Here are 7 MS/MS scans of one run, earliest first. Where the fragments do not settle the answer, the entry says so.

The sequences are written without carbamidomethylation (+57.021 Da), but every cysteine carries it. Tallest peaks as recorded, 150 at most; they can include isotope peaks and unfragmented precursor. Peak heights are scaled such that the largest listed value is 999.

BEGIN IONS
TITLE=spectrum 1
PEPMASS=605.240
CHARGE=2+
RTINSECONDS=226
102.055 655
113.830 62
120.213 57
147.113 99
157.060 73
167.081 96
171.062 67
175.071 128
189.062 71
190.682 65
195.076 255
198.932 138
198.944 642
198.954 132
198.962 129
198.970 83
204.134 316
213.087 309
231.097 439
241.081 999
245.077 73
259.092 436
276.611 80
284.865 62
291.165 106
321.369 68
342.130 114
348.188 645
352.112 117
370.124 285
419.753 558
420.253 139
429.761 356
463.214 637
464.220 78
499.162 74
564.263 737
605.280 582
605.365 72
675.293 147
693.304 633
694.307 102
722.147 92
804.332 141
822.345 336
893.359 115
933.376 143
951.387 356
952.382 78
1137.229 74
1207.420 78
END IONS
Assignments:
m/z 147.113: y1+ +K
m/z 204.134: y2+ +G
m/z 291.165: y3+ +S
m/z 348.188: y4+ +G
m/z 463.214: y5+ +D
m/z 564.263: y6+ +T
m/z 693.304: y7+ +E
m/z 822.345: y8+ +E
m/z 951.387: y9+ +E
m/z 259.092: b2+ +EE
m/z 675.293: y7-H2O+
m/z 804.332: y8-H2O+
m/z 933.376: y9-H2O+
m/z 241.081: b2-H2O+
m/z 370.124: b3-H2O+
m/z 499.162: b4-H2O+
m/z 102.055: a1+
m/z 231.097: a2+
m/z 464.220: y5+ isotope
m/z 694.307: y7+ isotope
m/z 952.382: y9+ isotope
Top candidate: EEEEETDGSGK
ID confidence: 99%
Mods: none
Calculated monoisotopic mass: 1208.4681 Da
Explained intensity: 60%
From protein: Chromodomain-helicase-DNA-binding protein 7 (CHD7, Q9P2D1)
Precursor neutral mass: 1208.465 Da
Stretches of unproven order: none

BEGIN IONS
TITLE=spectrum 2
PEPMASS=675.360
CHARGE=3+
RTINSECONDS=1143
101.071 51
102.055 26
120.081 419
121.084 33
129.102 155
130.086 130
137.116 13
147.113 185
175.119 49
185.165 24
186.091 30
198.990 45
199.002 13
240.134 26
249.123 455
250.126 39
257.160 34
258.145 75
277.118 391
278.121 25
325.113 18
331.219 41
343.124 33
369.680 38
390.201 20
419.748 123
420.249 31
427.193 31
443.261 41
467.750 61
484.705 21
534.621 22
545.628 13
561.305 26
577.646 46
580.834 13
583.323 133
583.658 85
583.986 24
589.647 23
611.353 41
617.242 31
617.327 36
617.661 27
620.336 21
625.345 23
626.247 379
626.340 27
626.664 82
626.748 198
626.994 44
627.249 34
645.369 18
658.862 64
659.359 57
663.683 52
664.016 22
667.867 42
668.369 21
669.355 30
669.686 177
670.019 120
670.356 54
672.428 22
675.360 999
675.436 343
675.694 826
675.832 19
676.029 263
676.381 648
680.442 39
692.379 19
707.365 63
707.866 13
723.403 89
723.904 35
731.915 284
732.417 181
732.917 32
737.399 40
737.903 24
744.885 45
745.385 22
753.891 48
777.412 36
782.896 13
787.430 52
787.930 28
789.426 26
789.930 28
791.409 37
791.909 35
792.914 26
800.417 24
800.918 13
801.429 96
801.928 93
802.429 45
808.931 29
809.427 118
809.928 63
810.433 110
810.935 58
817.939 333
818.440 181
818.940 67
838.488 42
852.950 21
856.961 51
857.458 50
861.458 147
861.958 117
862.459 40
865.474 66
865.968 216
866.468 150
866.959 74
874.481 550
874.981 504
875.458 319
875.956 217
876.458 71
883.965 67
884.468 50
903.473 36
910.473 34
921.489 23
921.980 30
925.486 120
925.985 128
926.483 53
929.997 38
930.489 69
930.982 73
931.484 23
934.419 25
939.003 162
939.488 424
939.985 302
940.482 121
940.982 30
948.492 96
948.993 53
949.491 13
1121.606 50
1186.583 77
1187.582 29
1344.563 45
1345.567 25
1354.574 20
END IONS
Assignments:
m/z 147.113: y1+ +K
m/z 443.261: y4+ +PAQ
m/z 611.353: y6+ +PA
m/z 838.488: y8+ +AR
m/z 419.748: y8++
m/z 1121.606: y11+ +PGE
m/z 561.305: y11++
m/z 731.915: y14++ +GRK
m/z 789.426: y15++ +D
m/z 817.939: y16++ +G
m/z 545.628: y16+++
m/z 874.481: y17++ +L
m/z 583.323: y17+++
m/z 939.003: y18++ +E
m/z 626.340: y18+++
m/z 277.118: b2+ +FE
m/z 390.201: b3+ +L
m/z 903.473: b8+
m/z 1186.583: b11+ +PGE
m/z 707.365: b13++ +AR
m/z 791.409: b15++ +PA
m/z 875.458: b17++ +PA
m/z 939.488: b18++ +Q
m/z 129.102: y1-H2O+
m/z 130.086: y1-NH3+
m/z 257.160: y2-H2O+
m/z 258.145: y2-NH3+
m/z 723.403: y14-NH3++
m/z 808.931: y16-H2O++
m/z 809.427: y16-NH3++
m/z 865.474: y17-H2O++
m/z 865.968: y17-NH3++
m/z 929.997: y18-H2O++
m/z 782.896: b15-NH3++
m/z 249.123: a2+
m/z 669.355: p-H2O+++
m/z 669.686: p-NH3+++
m/z 675.360: p+++
m/z 240.134: internal APA
m/z 101.071: imm Q
m/z 102.055: imm E
m/z 120.081: imm F
m/z 121.084: imm F isotope
m/z 250.126: a2+ isotope
m/z 278.121: b2+ isotope
m/z 420.249: y8++ isotope
m/z 583.658: y17+++ isotope
m/z 670.019: p-NH3+++ isotope
m/z 670.356: p-NH3+++ 2nd isotope
m/z 675.694: p+++ isotope
m/z 676.029: p+++ 2nd isotope
m/z 707.866: b13++ isotope
m/z 723.904: y14-NH3++ isotope
m/z 732.417: y14++ isotope
m/z 732.917: y14++ 2nd isotope
m/z 789.930: y15++ isotope
m/z 791.909: b15++ isotope
m/z 809.928: y16-NH3++ isotope
m/z 810.433: y16-NH3++ 2nd isotope
m/z 810.935: y16-NH3++ 3rd isotope
m/z 818.440: y16++ isotope
m/z 818.940: y16++ 2nd isotope
m/z 866.468: y17-NH3++ isotope
m/z 874.981: y17++ isotope
m/z 875.956: b17++ isotope
m/z 876.458: b17++ 2nd isotope
m/z 939.985: b18++ isotope
m/z 940.482: b18++ 2nd isotope
m/z 940.982: b18++ 3rd isotope
m/z 1187.582: b11+ isotope
Top candidate: FELGDGRKPGEARPAPAQK
ID confidence: 99%
Mods: none
Calculated monoisotopic mass: 2023.0599 Da
Explained intensity: 68%
Precursor neutral mass: 2023.058 Da
Stretches of unproven order: G6-K8, P9-E11, A12-R13, P14-A15, P16-A17

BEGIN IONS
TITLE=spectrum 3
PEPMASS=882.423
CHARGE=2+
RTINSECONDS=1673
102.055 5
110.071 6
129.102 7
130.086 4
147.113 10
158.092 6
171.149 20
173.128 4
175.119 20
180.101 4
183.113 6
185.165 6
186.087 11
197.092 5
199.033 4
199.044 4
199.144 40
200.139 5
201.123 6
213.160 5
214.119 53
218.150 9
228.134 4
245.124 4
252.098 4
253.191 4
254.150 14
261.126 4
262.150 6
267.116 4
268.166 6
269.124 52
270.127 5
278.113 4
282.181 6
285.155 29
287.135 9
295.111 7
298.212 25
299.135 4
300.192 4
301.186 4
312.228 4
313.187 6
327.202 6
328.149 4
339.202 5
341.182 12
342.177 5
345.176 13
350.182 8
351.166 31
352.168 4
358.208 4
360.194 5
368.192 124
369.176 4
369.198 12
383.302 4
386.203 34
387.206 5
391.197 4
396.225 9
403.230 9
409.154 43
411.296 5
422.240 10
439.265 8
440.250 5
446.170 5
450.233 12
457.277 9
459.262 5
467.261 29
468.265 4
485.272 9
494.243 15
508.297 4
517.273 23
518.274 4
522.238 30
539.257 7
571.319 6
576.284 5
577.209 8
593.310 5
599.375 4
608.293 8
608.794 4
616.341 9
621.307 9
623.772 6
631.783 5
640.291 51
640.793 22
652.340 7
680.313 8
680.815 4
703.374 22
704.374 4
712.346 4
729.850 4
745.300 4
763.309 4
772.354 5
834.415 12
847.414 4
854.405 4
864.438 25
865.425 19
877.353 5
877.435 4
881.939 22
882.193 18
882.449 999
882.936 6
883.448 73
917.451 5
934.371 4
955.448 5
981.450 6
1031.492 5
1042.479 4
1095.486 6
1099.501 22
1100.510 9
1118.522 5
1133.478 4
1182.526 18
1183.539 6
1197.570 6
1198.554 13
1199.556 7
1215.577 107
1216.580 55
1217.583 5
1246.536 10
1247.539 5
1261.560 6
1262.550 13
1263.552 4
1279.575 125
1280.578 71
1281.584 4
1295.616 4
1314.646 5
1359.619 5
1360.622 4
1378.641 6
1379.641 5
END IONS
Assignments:
m/z 147.113: y1+ +K
m/z 218.150: y2+ +A
m/z 403.230: y4+ +GQ
m/z 517.273: y5+ +N
m/z 616.341: y6+ +V
m/z 703.374: y7+ +S
m/z 834.415: y8+ +M
m/z 981.450: y9+ +M[Oxidation]
m/z 1095.486: y10+ +N
m/z 1182.526: y11+ +S
m/z 1279.575: y12+ +P
m/z 640.291: y12++
m/z 1378.641: y13+ +V
m/z 214.119: b2+ +VN
m/z 285.155: b3+ +A
m/z 386.203: b4+ +T
m/z 485.272: b5+ +V
m/z 129.102: y1-H2O+
m/z 130.086: y1-NH3+
m/z 200.139: y2-H2O+
m/z 201.123: y2-NH3+
m/z 917.451: y9-CH4SO+
m/z 1031.492: y10-CH4SO+
m/z 1118.522: y11-CH4SO+
m/z 1215.577: y12-CH4SO+
m/z 1261.560: y12-H2O+
m/z 1262.550: y12-NH3+
m/z 608.293: y12-CH4SO++
m/z 631.783: y12-NH3++
m/z 1314.646: y13-CH4SO+
m/z 197.092: b2-NH3+
m/z 368.192: b4-H2O+
m/z 369.176: b4-NH3+
m/z 467.261: b5-H2O+
m/z 358.208: a4+
m/z 457.277: a5+
m/z 158.092: internal NA-CO
m/z 186.087: internal NA
m/z 269.124: internal NAT-H2O
m/z 287.135: internal NAT
m/z 299.135: internal PSN
m/z 446.170: internal PSNM[Oxidation]
m/z 577.209: internal PSNM[Oxidation]M
m/z 270.127: internal NAT-H2O isotope
m/z 369.198: b4-H2O+ isotope
m/z 387.206: b4+ isotope
m/z 468.265: b5-H2O+ isotope
m/z 518.274: y5+ isotope
m/z 608.794: y12-CH4SO++ isotope
m/z 640.793: y12++ isotope
m/z 704.374: y7+ isotope
m/z 1183.539: y11+ isotope
m/z 1216.580: y12-CH4SO+ isotope
m/z 1217.583: y12-CH4SO+ 2nd isotope
m/z 1263.552: y12-NH3+ isotope
m/z 1280.578: y12+ isotope
m/z 1281.584: y12+ 2nd isotope
m/z 1379.641: y13+ isotope
Top candidate: VNATVPSNM[Oxidation]MSVNGQAK
ID confidence: 95%
Mods: oxidation on M9
Calculated monoisotopic mass: 1762.8342 Da
Explained intensity: 37%
From protein: Golgi resident protein GCP60 (ACBD3, Q9H3P7)
Precursor neutral mass: 1762.831 Da
Stretches of unproven order: V1-N2, G14-Q15

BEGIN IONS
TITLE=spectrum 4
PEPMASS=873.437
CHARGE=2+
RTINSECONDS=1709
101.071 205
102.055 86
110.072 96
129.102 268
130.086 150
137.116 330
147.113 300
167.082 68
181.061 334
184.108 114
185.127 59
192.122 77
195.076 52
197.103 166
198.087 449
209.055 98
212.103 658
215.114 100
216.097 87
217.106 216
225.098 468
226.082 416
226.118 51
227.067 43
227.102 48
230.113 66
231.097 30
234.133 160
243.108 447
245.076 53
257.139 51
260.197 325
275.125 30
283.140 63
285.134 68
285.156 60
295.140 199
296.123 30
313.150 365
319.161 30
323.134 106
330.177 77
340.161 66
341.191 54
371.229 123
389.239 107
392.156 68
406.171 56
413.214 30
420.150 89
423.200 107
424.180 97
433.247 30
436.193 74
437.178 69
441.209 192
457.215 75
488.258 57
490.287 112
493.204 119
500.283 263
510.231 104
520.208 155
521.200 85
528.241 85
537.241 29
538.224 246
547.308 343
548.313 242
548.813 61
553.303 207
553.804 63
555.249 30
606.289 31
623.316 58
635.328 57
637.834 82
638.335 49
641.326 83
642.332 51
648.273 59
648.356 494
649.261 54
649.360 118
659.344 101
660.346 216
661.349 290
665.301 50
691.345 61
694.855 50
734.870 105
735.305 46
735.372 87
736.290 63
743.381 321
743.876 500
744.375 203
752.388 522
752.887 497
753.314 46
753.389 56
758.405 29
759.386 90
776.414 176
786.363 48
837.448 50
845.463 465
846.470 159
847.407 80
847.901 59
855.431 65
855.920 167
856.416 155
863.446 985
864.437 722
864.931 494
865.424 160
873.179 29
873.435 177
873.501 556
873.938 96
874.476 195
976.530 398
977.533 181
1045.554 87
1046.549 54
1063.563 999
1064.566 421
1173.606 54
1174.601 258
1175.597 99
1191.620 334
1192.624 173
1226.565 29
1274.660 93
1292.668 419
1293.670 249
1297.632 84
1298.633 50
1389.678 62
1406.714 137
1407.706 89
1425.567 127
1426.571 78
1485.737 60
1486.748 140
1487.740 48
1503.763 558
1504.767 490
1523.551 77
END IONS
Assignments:
m/z 147.113: y1+ +K
m/z 260.197: y2+ +L
m/z 389.239: y3+ +E
m/z 490.287: y4+ +T
m/z 547.308: y5+ +G
m/z 648.356: y6+ +T
m/z 776.414: y7+ +Q
m/z 863.446: y8+ +S
m/z 976.530: y9+ +L
m/z 1063.563: y10+ +S
m/z 1191.620: y11+ +Q
m/z 1292.668: y12+ +T
m/z 1406.714: y13+ +N
m/z 1503.763: y14+ +P
m/z 752.388: y14++
m/z 243.108: b2+ +QN
m/z 340.161: b3+ +P
m/z 555.249: b5+ +NT
m/z 129.102: y1-H2O+
m/z 130.086: y1-NH3+
m/z 371.229: y3-H2O+
m/z 758.405: y7-H2O+
m/z 759.386: y7-NH3+
m/z 1045.554: y10-H2O+
m/z 1173.606: y11-H2O+
m/z 1174.601: y11-NH3+
m/z 1274.660: y12-H2O+
m/z 637.834: y12-H2O++
m/z 1389.678: y13-NH3+
m/z 694.855: y13-H2O++
m/z 1486.748: y14-NH3+
m/z 743.381: y14-H2O++
m/z 743.876: y14-NH3++
m/z 225.098: b2-H2O+
m/z 226.082: b2-NH3+
m/z 323.134: b3-NH3+
m/z 436.193: b4-H2O+
m/z 437.178: b4-NH3+
m/z 537.241: b5-H2O+
m/z 538.224: b5-NH3+
m/z 665.301: b6-H2O+
m/z 753.314: b7-NH3+
m/z 101.071: a1+
m/z 215.114: a2+
m/z 864.437: p-H2O++
m/z 873.435: p++
m/z 184.108: internal NP-CO
m/z 198.087: internal NT-H2O
m/z 212.103: internal NP
m/z 216.097: internal NT
m/z 230.113: internal TQ
m/z 231.097: internal TE
m/z 295.140: internal PNT-H2O
m/z 313.150: internal PNT
m/z 441.209: internal PNTQ
m/z 528.241: internal PNTQS
m/z 641.326: internal PNTQSL
m/z 102.055: imm E
m/z 548.313: y5+ isotope
m/z 638.335: y12-H2O++ isotope
m/z 642.332: internal PNTQSL isotope
m/z 649.360: y6+ isotope
m/z 744.375: y14-NH3++ isotope
m/z 752.887: y14++ isotope
m/z 753.389: y14++ 2nd isotope
m/z 873.938: p++ isotope
m/z 977.533: y9+ isotope
m/z 1046.549: y10-H2O+ isotope
m/z 1064.566: y10+ isotope
m/z 1175.597: y11-NH3+ isotope
m/z 1192.624: y11+ isotope
m/z 1293.670: y12+ isotope
m/z 1407.706: y13+ isotope
m/z 1487.740: y14-NH3+ isotope
m/z 1504.767: y14+ isotope
Top candidate: QNPNTQSLSQTGTELK
ID confidence: 99%
Mods: none
Calculated monoisotopic mass: 1744.8592 Da
Explained intensity: 67%
Precursor neutral mass: 1744.859 Da
Stretches of unproven order: Q1-N2

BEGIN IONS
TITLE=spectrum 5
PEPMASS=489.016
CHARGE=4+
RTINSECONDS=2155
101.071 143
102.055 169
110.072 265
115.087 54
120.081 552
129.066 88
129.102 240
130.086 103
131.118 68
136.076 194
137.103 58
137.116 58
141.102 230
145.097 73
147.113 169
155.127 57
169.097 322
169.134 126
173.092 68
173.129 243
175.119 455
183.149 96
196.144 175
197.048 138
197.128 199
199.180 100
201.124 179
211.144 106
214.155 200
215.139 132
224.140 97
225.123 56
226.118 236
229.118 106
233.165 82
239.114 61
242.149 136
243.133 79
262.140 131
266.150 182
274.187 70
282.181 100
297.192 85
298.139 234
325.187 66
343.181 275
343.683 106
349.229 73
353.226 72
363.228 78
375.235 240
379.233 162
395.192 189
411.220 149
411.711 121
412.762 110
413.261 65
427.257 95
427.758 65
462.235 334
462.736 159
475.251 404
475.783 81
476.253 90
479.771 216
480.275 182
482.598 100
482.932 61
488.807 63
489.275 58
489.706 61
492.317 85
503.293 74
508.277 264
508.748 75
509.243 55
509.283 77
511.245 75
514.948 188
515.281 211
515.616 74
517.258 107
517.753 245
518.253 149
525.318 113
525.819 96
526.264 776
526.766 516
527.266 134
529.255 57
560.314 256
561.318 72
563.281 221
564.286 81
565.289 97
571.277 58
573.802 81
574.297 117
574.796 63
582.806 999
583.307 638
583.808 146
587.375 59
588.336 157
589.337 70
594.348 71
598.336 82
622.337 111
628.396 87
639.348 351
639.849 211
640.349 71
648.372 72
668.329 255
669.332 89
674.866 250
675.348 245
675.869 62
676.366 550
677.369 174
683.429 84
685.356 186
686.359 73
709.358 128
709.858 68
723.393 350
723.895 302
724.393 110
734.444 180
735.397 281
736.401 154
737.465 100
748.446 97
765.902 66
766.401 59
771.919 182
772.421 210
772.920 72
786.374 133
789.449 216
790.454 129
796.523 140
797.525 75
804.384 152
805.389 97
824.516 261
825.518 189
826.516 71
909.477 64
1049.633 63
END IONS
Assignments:
m/z 175.119: y1+ +R
m/z 685.356: y5+
m/z 343.181: y5++
m/z 411.711: y6++ +H
m/z 462.235: y7++ +T
m/z 526.264: y8++ +Q
m/z 582.806: y9++ +L
m/z 639.348: y10++ +L
m/z 674.866: y11++ +A
m/z 723.393: y12++ +P
m/z 482.598: y12+++
m/z 771.919: y13++ +P
m/z 514.948: y13+++
m/z 211.144: b2+ +LP
m/z 282.181: b3+ +A
m/z 411.220: b4+ +E
m/z 508.277: b5+ +P
m/z 676.366: b7+ +PA
m/z 789.449: b8+ +L
m/z 571.277: y4-NH3+
m/z 668.329: y5-NH3+
m/z 517.258: y8-H2O++
m/z 517.753: y8-NH3++
m/z 573.802: y9-H2O++
m/z 574.297: y9-NH3++
m/z 183.149: a2+
m/z 648.372: a7+
m/z 266.150: internal PPA
m/z 298.139: internal PAE
m/z 379.233: internal PPAL
m/z 395.192: internal PAEP
m/z 492.317: internal PPALL
m/z 511.245: internal PPCR
m/z 563.281: internal PAEPPA
m/z 101.071: imm Q
m/z 102.055: imm E
m/z 110.072: imm H
m/z 343.683: y5++ isotope
m/z 462.736: y7++ isotope
m/z 482.932: y12+++ isotope
m/z 509.283: b5+ isotope
m/z 515.281: y13+++ isotope
m/z 515.616: y13+++ 2nd isotope
m/z 518.253: y8-NH3++ isotope
m/z 526.766: y8++ isotope
m/z 527.266: y8++ 2nd isotope
m/z 564.286: internal PAEPPA isotope
m/z 574.796: y9-NH3++ isotope
m/z 583.307: y9++ isotope
m/z 583.808: y9++ 2nd isotope
m/z 639.849: y10++ isotope
m/z 640.349: y10++ 2nd isotope
m/z 669.332: y5-NH3+ isotope
m/z 677.369: b7+ isotope
m/z 686.359: y5+ isotope
m/z 723.895: y12++ isotope
m/z 724.393: y12++ 2nd isotope
m/z 772.421: y13++ isotope
m/z 772.920: y13++ 2nd isotope
m/z 790.454: b8+ isotope
Top candidate: LPAEPPALLQTHPPCRR
ID confidence: 98%
Mods: only the fixed ones
Calculated monoisotopic mass: 1952.0414 Da
Explained intensity: 53%
From protein: A-kinase anchor protein 1, mitochondrial (AKAP1, Q92667)
Precursor neutral mass: 1952.035 Da
Stretches of unproven order: L1-P2, P13-R16

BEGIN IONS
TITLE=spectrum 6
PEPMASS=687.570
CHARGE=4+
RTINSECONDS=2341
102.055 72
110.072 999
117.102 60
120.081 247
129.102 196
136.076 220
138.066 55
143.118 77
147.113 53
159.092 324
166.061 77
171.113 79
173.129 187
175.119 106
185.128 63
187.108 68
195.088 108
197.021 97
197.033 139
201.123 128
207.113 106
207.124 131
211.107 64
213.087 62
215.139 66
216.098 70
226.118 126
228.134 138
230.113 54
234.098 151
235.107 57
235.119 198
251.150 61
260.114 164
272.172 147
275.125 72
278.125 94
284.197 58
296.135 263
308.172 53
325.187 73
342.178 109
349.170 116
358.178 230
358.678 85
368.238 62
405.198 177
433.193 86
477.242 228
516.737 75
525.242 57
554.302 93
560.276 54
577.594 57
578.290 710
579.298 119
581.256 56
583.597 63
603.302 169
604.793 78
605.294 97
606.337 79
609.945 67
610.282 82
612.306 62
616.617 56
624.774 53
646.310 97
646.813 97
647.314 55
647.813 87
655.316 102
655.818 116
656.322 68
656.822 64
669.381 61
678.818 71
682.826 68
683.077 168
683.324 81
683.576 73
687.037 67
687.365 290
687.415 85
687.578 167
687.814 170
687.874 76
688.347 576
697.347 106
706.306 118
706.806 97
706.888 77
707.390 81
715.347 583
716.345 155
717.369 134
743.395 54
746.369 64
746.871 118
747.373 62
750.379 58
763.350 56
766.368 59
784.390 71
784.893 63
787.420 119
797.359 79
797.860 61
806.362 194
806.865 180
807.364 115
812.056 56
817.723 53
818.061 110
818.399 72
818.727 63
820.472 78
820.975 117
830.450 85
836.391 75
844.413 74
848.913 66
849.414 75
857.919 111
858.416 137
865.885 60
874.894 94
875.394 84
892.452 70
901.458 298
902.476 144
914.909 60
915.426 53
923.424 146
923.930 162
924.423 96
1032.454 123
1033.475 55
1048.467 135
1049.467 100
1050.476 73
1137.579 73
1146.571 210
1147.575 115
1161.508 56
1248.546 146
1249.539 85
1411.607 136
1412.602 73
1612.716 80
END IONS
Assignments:
m/z 175.119: y1+ +R
m/z 477.242: y4+ +QSS
m/z 578.290: y5+ +T
m/z 715.347: y6+ +H
m/z 358.178: y6++
m/z 516.737: y8++ +MW
m/z 1161.508: y9+ +E
m/z 581.256: y9++
m/z 1248.546: y10+ +S
m/z 624.774: y10++
m/z 1411.607: y11+ +Y
m/z 706.306: y11++
m/z 806.362: y13++ +SI
m/z 874.894: y14++ +H
m/z 583.597: y14+++
m/z 923.424: y15++ +P
m/z 818.061: y21+++
m/z 296.135: b3+ +GTH
m/z 433.193: b4+ +H
m/z 603.302: b6+ +GL
m/z 787.420: b8+ +LA
m/z 612.306: b12++
m/z 750.379: b14++ +IY
m/z 858.416: b16++ +SE
m/z 560.276: y5-H2O+
m/z 697.347: y6-H2O+
m/z 349.170: y6-H2O++
m/z 797.359: y13-H2O++
m/z 865.885: y14-H2O++
m/z 278.125: b3-H2O+
m/z 849.414: b16-H2O++
m/z 915.426: b17-NH3++
m/z 405.198: a4+
m/z 683.077: p-H2O++++
m/z 683.324: p-NH3++++
m/z 687.578: p++++
m/z 143.118: internal GL-CO
m/z 171.113: internal GL
m/z 173.129: internal SI-CO
m/z 185.128: internal LA
m/z 195.088: internal HG
m/z 201.123: internal SI
m/z 207.124: internal PH-CO
m/z 213.087: internal N[Deamidated]P
m/z 216.098: internal QS
m/z 230.113: internal TQ
m/z 235.119: internal PH
m/z 275.125: internal HH
m/z 284.197: internal GLL
m/z 308.172: internal HGL
m/z 102.055: imm E
m/z 110.072: imm H
m/z 136.076: imm Y
m/z 159.092: imm W
m/z 358.678: y6++ isotope
m/z 579.298: y5+ isotope
m/z 683.576: p-NH3++++ isotope
m/z 706.806: y11++ isotope
m/z 716.345: y6+ isotope
m/z 797.860: y13-H2O++ isotope
m/z 806.865: y13++ isotope
m/z 807.364: y13++ 2nd isotope
m/z 818.399: y21+++ isotope
m/z 818.727: y21+++ 2nd isotope
m/z 875.394: y14++ isotope
m/z 923.930: y15++ isotope
m/z 924.423: y15++ 2nd isotope
m/z 1249.539: y10+ isotope
m/z 1412.602: y11+ isotope
Top candidate: GTHHGLLAN[Deamidated]PHSIYSEMWHTQSSR
ID confidence: 70%
Other contenders: GTHHGLLANPHSIYSEMWHTQSSR at M+1 (20%)
Either deamidation, or the instrument picked a heavier isotope.
From protein: Iron-sulfur clusters transporter ABCB7, mitochondrial (ABCB7, O75027)
Precursor neutral mass: 2746.251 Da

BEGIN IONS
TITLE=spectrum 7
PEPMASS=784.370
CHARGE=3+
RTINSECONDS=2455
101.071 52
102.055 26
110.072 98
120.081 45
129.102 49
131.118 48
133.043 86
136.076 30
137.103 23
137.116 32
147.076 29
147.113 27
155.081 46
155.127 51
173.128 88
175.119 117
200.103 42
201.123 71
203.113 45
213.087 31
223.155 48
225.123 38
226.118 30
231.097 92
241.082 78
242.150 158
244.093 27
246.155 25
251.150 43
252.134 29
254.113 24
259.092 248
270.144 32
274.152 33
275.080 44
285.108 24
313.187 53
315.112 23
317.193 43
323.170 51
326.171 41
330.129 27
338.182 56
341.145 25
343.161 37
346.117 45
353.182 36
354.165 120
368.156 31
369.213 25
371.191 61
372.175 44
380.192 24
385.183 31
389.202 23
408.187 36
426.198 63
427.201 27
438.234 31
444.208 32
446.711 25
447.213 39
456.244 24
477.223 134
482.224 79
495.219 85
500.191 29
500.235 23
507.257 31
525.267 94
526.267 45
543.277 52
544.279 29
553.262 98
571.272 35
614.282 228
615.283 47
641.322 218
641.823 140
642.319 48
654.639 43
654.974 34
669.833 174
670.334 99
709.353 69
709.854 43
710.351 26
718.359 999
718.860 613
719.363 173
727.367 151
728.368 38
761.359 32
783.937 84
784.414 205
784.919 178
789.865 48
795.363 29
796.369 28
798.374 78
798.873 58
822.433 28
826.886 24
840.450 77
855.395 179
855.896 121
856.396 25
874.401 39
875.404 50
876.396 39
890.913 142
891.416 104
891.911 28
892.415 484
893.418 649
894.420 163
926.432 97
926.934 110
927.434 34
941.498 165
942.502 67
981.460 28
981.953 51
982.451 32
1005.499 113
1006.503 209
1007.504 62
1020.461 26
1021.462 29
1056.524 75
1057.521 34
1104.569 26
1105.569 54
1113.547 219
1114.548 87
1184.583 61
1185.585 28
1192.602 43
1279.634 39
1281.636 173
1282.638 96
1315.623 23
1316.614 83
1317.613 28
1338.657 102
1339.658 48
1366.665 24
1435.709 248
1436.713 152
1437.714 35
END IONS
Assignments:
m/z 175.119: y1+ +R
m/z 246.155: y2+ +A
m/z 317.193: y3+ +A
m/z 477.223: y4+ +C
m/z 614.282: y5+ +H
m/z 727.367: y6+ +L
m/z 840.450: y7+ +L
m/z 941.498: y8+ +T
m/z 1056.524: y9+ +D
m/z 1113.547: y10+ +G
m/z 1184.583: y11+ +A
m/z 1281.636: y12+ +P
m/z 641.322: y12++
m/z 1338.657: y13+ +G
m/z 669.833: y13++
m/z 1435.709: y14+ +P
m/z 718.359: y14++
m/z 798.374: y15++ +C
m/z 826.886: y16++ +G
m/z 855.395: y17++ +G
m/z 890.913: y18++ +A
m/z 926.432: y19++ +A
m/z 259.092: b2+ +EE
m/z 372.175: b3+ +L
m/z 500.235: b4+ +Q
m/z 571.272: b5+ +A
m/z 709.353: y14-H2O++
m/z 789.865: y15-NH3++
m/z 981.460: y20-H2O++
m/z 981.953: y20-NH3++
m/z 241.082: b2-H2O+
m/z 354.165: b3-H2O+
m/z 482.224: b4-H2O+
m/z 553.262: b5-H2O+
m/z 102.055: a1+
m/z 231.097: a2+
m/z 543.277: a5+
m/z 155.081: internal PG
m/z 200.103: internal QA
m/z 223.155: internal LH-CO
m/z 226.118: internal GPA
m/z 242.150: internal LQ
m/z 244.093: internal AGD
m/z 251.150: internal LH
m/z 252.134: internal PGP
m/z 275.080: internal GGC
m/z 313.187: internal LQA
m/z 315.112: internal GCP
m/z 323.170: internal PGPA
m/z 341.145: internal PAGD
m/z 346.117: internal AGGC
m/z 353.182: internal ELQ-H2O
m/z 371.191: internal ELQ
m/z 380.192: internal PGPAG
m/z 495.219: internal PGPAGD
m/z 101.071: imm Q
m/z 110.072: imm H
m/z 133.043: imm C(cam)
m/z 544.279: a5+ isotope
m/z 615.283: y5+ isotope
m/z 641.823: y12++ isotope
m/z 670.334: y13++ isotope
m/z 709.854: y14-H2O++ isotope
m/z 710.351: y14-H2O++ 2nd isotope
m/z 718.860: y14++ isotope
m/z 719.363: y14++ 2nd isotope
m/z 728.368: y6+ isotope
m/z 798.873: y15++ isotope
m/z 855.896: y17++ isotope
m/z 856.396: y17++ 2nd isotope
m/z 891.416: y18++ isotope
m/z 891.911: y18++ 2nd isotope
m/z 926.934: y19++ isotope
m/z 927.434: y19++ 2nd isotope
m/z 942.502: y8+ isotope
m/z 982.451: y20-NH3++ isotope
m/z 1057.521: y9+ isotope
m/z 1114.548: y10+ isotope
m/z 1185.585: y11+ isotope
m/z 1282.638: y12+ isotope
m/z 1339.658: y13+ isotope
m/z 1436.713: y14+ isotope
m/z 1437.714: y14+ 2nd isotope
Top candidate: EELQAAGGCPGPAGDTLLHCAAR
ID confidence: 99%
Mods: only the fixed ones
Calculated monoisotopic mass: 2350.0794 Da
Explained intensity: 65%
From protein: Ankyrin repeat domain-containing protein 16 (ANKRD16, Q6P6B7)
Precursor neutral mass: 2350.088 Da
Stretches of unproven order: none

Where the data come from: Sample: Homo sapiens. Recorded for this sample: strain: HEK293; material: cells; extract: total proteome; method: SILAC labelling; fraction: 03. Proteolytic enzyme: trypsin. Fragment ions were generated by HCD.